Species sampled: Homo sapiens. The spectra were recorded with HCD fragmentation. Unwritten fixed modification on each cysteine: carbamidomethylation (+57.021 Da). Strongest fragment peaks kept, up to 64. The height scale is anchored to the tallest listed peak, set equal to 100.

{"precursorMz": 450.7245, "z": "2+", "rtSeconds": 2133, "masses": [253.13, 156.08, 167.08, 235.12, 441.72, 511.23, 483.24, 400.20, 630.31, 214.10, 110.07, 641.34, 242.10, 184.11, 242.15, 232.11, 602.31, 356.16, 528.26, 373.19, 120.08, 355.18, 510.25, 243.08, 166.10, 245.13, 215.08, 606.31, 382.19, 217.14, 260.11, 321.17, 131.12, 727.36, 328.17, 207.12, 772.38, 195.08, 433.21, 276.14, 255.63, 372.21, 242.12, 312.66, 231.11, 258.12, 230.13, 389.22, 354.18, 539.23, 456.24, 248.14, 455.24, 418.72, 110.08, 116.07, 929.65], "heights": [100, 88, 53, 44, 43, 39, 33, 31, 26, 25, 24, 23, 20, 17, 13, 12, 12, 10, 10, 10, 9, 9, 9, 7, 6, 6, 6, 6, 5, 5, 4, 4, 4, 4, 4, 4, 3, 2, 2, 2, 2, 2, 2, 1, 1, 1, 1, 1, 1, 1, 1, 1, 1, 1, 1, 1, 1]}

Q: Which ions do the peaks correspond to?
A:
imm. H: 110.07
imm. F: 120.08
y1: 156.08
internal FP-CO: 217.14
a2: 232.11
y2-H2O: 235.12
b2-H2O: 242.10
internal LQ: 242.15
b2-NH3: 243.08
internal FP: 245.13
internal QF-CO: 248.14
y2: 253.13
b2: 260.11
internal QF: 276.14
y5-NH3(2+): 312.66
y5(2+): 321.17
b3-H2O: 355.18
b3-NH3: 356.16
b3: 373.19
y3-H2O: 382.19
internal LQF: 389.22
y3: 400.20
precursor-H2O(2+): 441.72
b4-H2O: 483.24
y4-H2O: 510.25
y4-NH3: 511.23
y4: 528.26
b5-H2O: 630.31
y5: 641.34
b6-H2O: 727.36
y6: 772.38

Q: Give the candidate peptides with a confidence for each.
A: QMLQFPH, almost certain, 99%

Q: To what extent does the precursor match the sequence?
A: Theoretical m/z 450.7235; mass error +2.3 ppm.

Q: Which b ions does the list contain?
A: b2 and b3.